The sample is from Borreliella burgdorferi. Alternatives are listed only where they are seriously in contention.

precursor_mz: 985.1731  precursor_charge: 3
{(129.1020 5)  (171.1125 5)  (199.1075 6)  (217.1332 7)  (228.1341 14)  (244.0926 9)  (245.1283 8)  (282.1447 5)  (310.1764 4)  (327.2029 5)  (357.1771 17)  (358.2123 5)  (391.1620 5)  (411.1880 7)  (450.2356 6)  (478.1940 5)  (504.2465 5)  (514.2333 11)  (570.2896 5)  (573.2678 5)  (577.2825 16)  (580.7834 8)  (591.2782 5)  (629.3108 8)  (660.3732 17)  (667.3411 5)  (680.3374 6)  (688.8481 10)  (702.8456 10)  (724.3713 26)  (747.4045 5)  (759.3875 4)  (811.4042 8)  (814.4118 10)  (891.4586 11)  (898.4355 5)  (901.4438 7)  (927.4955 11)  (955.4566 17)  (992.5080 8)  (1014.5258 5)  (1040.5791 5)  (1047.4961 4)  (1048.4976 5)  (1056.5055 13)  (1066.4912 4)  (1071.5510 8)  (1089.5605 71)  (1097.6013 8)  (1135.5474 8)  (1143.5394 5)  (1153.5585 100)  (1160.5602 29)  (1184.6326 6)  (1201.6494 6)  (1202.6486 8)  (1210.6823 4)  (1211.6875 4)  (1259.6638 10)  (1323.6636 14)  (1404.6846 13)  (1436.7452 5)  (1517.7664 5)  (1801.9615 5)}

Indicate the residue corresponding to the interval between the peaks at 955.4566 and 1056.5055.
A difference of 101.0489 is observed; it matches threonine (T), residue mass 101.0477.

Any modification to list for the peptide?
Yes. To be listed: oxidation on M25.

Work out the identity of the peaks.
mz,ion
310.1764,y2 +YK
514.2333,y4 +GM[Oxidation]
724.3713,y6 +PI
811.4042,y7 +S
898.4355,y8 +S
955.4566,y9 +G
1056.5055,y10 +T
1153.5585,y11 +P
577.2825,y11^2+
1323.6636,y13 +GL
1436.7452,y14 +L
228.1341,b2 +IN
357.1771,b3 +E
504.2465,b4 +F
591.2782,b5 +S
1160.5602,b10
580.7834,b10^2+
629.3108,b11^2+ +P
1404.6846,b12 +F
702.8456,b12^2+
1517.7664,b13 +I
759.3875,b13^2+
129.1020,y1-18
660.3732,y6-64
747.4045,y7-64
891.4586,y9-64
992.5080,y10-64
1089.5605,y11-64
1135.5474,y11-18
1202.6486,y12-64
1259.6638,y13-64
573.2678,b5-18
450.2356,b8-18^2+
1143.5394,b10-17
171.1125,int(LG)
199.1075,int(PT)
217.1332,int(PF-28)
244.0926,int(NE)
245.1283,int(PF)
327.2029,int(PTK)
358.2123,int(PFI)
391.1620,int(NEF)
478.1940,int(NEFS)
570.2896,int(PTKEN)
667.3411,int(PTKENP)

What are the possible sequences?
{"INEFSPTKENPFILGLPTGSSPIGM[Oxidation]YK": 0.99}

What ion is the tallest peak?
Assignment for m/z 1153.5585: y11, i.e. the last 11 residues (PTGSSPIGMYK), charge 1+.

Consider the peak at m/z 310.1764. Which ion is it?
m/z 310.1764, ion y2, the last 2 residues (YK), charge 1+.

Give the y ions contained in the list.
y2, y4, y6, y7, y8, y9, y10, y11, y13 and y14.

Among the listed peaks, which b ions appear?
b2, b3, b4, b5, b10, b11, b12 and b13.